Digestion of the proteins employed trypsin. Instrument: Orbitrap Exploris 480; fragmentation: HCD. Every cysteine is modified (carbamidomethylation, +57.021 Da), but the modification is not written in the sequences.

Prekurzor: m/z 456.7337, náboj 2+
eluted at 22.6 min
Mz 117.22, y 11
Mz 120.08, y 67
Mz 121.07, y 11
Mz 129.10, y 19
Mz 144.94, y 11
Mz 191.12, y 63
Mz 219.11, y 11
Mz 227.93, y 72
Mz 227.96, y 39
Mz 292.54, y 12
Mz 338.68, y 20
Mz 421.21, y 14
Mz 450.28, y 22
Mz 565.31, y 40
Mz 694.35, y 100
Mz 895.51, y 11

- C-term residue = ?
  It is arginine (R).

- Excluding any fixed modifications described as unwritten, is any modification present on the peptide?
  No, there is none to report.

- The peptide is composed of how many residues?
  7 residues in total.

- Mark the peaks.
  {"y3": 450.28, "y4": 565.31, "y5": 694.35, "y6^2": 421.21, "b2": 219.11, "y5-H2O^2": 338.68, "a2": 191.12, "immonium F": 120.08}

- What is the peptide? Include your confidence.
  - AFEDFKR (almost certain, 99%)